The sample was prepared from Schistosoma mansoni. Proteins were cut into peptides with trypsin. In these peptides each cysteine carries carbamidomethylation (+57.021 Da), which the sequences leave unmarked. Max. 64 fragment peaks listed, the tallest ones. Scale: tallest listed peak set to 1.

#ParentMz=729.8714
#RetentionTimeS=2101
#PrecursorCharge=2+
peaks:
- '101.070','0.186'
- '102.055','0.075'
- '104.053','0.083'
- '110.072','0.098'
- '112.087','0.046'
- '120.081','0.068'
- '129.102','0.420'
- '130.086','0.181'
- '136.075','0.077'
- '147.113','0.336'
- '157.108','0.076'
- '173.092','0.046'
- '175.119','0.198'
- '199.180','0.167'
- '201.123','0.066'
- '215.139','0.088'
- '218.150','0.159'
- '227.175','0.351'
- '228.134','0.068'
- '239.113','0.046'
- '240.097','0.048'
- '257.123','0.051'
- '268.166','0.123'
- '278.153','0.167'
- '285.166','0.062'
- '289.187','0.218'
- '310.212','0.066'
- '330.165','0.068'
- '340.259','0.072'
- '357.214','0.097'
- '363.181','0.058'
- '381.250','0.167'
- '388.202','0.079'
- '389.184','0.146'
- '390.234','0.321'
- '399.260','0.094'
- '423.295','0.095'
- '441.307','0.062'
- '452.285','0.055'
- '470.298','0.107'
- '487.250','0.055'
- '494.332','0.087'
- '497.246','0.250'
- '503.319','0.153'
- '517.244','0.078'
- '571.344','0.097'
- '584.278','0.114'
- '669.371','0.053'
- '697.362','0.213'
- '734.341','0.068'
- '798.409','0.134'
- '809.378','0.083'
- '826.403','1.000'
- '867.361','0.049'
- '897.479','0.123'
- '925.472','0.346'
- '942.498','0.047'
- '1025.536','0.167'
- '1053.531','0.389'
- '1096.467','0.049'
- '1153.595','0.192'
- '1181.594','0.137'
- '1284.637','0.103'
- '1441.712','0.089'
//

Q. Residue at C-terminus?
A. K = lysine.

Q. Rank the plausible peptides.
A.
- RQPDSIEVQQMK, secure

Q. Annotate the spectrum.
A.
147.113	y1
278.153	y2
285.166	b2
497.246	b4
584.278	b5
697.362	b6
826.403	b7
925.472	b8
1053.531	b9
1181.594	b10
129.102	y1-H2O
130.086	y1-NH3
388.202	y3-H2O
389.184	y3-NH3
517.244	y4-NH3
809.378	b7-NH3
669.371	a6
798.409	a7
897.479	a8
1025.536	a9
1153.595	a10
201.123	SI internal
228.134	VQ internal
257.123	QQ internal
330.165	SIE internal
101.070	immonium Q
102.055	immonium E
104.053	immonium M
112.087	immonium R-NH3

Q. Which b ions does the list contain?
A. b2, b4, b5, b6, b7, b8, b9 and b10.

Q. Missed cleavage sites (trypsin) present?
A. It contains 1, located after R1.

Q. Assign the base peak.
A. The ion b7 gives the peak at m/z 826.403; it corresponds to the first 7 residues (RQPDSIE), charge 1+.